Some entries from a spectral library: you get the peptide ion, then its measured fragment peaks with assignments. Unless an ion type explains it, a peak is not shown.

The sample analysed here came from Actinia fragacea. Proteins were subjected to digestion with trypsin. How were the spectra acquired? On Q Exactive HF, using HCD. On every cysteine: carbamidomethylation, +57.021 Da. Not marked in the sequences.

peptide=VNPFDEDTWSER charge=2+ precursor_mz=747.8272
120.080 24 Imm-F
175.118 14 y1
197.091 19 b2-17
212.101 14 internal NP
214.117 40 b2
217.132 58 internal PF-28
245.127 25 internal PF
360.153 18 internal PFD
391.192 13 y3
577.268 14 y4
604.223 12 internal PFDED
641.267 100 y10^2
678.317 39 y5
793.343 31 y6
922.382 36 y7
1037.411 98 y8
1184.477 69 y9
1281.531 87 y10
Est. probability: 99%

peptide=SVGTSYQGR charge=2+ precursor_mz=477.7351
101.071 10 Imm-Q
136.075 20 Imm-Y
158.092 6 y1-17
159.112 95 a2
175.118 18 y1
187.107 23 b2
226.117 8 b3-18
244.128 8 b3
523.260 9 y4
610.290 17 y5
711.338 9 y6
750.351 12 y7-18
751.340 7 y7-17
768.359 100 y7
Est. probability: 99%

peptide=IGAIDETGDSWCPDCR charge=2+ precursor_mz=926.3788
133.042 10 Imm-C(cam)
171.112 49 b2
175.118 12 y1
217.081 18 internal DE-28
229.118 11 internal ID
242.149 98 b3
245.075 11 internal DE
335.148 92 y2
357.175 26 internal GAID
470.257 12 b5
530.200 11 y4-17
547.227 100 y4
707.256 52 y5
893.334 31 y6
980.366 58 y7
1095.391 23 y8
1152.412 66 y9
1253.462 67 y10
1364.488 10 y11-18
1382.510 28 y11
1497.529 77 y12
Est. probability: 99%

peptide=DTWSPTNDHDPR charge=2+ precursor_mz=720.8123
110.071 12 Imm-H
159.091 32 Imm-W
175.118 12 y1
217.081 8 b2
272.170 100 y2
385.149 8 b3-18
476.217 4 y8^2
524.253 4 y4
680.259 16 internal PTNDHD
951.423 25 y8
1038.454 12 y9
1169.441 11 b10
Est. probability: 99%

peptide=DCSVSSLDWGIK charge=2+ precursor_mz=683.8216
129.103 15 y1-18
130.087 9 y1-17
147.113 19 y1
159.092 32 Imm-W
201.123 11 internal SL
229.118 7 internal LD
248.070 20 a2
276.065 45 b2
317.219 20 y3
345.087 49 b3-18
363.097 20 b3
403.181 6 internal SSLD
444.154 12 b4-18
503.297 48 y4
537.285 6 y10-18^2
618.326 15 y5
731.411 10 y6
818.440 27 y7
905.472 100 y8
1004.540 27 y9
1091.571 58 y10
Est. probability: 99%